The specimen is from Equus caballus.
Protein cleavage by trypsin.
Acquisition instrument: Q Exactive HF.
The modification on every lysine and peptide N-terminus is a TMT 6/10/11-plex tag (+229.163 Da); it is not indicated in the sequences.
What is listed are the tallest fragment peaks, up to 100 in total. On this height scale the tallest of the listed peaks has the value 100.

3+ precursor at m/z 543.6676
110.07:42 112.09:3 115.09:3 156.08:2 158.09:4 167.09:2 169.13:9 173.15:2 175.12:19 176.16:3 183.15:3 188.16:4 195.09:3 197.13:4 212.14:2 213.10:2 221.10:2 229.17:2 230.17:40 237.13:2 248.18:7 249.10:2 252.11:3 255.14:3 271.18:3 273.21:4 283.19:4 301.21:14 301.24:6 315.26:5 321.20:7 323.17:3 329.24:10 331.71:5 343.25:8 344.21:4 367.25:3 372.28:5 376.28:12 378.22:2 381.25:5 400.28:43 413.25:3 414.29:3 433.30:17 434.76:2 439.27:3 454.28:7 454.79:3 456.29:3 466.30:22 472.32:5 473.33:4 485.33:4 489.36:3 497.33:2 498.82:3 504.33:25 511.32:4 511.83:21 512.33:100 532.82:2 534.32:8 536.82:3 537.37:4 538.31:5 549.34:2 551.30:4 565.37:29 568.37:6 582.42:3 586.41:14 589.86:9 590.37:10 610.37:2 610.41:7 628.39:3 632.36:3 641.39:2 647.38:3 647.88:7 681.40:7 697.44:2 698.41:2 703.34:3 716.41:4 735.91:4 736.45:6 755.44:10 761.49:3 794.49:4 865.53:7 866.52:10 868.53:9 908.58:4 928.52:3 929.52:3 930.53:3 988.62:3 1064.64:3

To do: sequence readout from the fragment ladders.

The precursor, m/z 543.6676 with charge state 3+, has neutral mass 1627.981 Da.

y ions, from the C-terminus, starting at water plus a proton (19.018):
y1 376.28: +357.26 = K(+229.16)
y2 433.30: +57.02 = G
y3 504.33: +71.03 = A
y4 641.39: +137.06 = H
y5 698.41: +57.02 = G
y6 755.44: +57.03 = G
y ion 1064.64: +309.20 = a stretch that the mass alone does not identify
Subtract the last y ion from the whole peptide (MH+): 564.35 = a stretch that the mass alone does not identify

With a proton (1.007) as the starting point, the b ladder from the N-terminus reads:
b1 329.24: +328.23 = V with the terminal +229.16
b2 466.30: +137.06 = H
b3 565.37: +99.07 = V
b5 761.49: +196.12 = a gap, perhaps P + V
b ion 988.62: +227.13 = a gap, perhaps A + R, or L/I + N, or Q + V

From b 761.49, y 755.44 and the neutral mass: 113.07 = L/I

Reading, N- to C-terminus: VHV<196.12>LGGHAGK (unresolved stretches are given as masses). L is written for L/I.

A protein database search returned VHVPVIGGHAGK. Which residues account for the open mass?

196.12 = PV (calculated 196.121)
Total: 1627.993 Da calculated, 1627.981 Da from the precursor.

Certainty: 99%
Peak labels:
- 376.28: y1+
- 433.30: y2+
- 504.33: y3+
- 641.39: y4+
- 321.20: y4++
- 698.41: y5+
- 755.44: y6+
- 378.22: y6++
- 434.76: y7++
- 1064.64: y9+
- 532.82: y9++
- 329.24: b1+
- 466.30: b2+
- 565.37: b3+
- 283.19: b3++
- 331.71: b4++
- 761.49: b5+
- 381.25: b5++
- 988.62: b8+
- 301.24: a1+
- 537.37: a3+
- 252.11: internal-GGH
- 110.07: Imm-H
- 230.17: intact tag